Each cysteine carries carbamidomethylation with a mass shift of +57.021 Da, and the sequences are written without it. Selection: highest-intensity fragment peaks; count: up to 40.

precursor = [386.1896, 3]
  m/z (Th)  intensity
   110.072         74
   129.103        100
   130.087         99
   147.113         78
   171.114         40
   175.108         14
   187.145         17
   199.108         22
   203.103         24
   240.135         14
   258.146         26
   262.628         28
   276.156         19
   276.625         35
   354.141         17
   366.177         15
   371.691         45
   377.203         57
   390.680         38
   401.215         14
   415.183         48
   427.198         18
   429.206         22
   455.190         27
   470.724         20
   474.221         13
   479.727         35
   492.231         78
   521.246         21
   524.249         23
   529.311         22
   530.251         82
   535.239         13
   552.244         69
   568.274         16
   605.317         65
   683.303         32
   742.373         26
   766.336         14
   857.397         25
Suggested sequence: PTTDHIDTEK 99%
Modified residues: none
Calculated mass: 1155.5408 Da
Precursor mass error: +5.3 ppm
Source protein: TIP41-like protein (TIPRL, O75663)
Location: 131-140
Organism: Homo sapiens
What each peak is: 110.072 imm H, 129.103 y1-H2O, 130.087 y1-NH3, 147.113 y1, 171.114 a2, 175.108 int TT-CO, 199.108 b2, 203.103 int TT, 258.146 y2-H2O, 276.156 y2, 276.625 b5++, 354.141 int TDH, 366.177 int DHI, 371.691 y6++, 377.203 y3, 390.680 b7++, 415.183 b4, 429.206 y7++, 455.190 int TTDH, 470.724 y8-H2O++, 474.221 y4-H2O, 479.727 y8++, 492.231 y4, 521.246 y9-H2O++, 524.249 a5, 530.251 y9++, 552.244 b5, 605.317 y5, 742.373 y6, 857.397 y7

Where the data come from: In terms of species, the sample is from Homo sapiens. The method of fragmentation was HCD.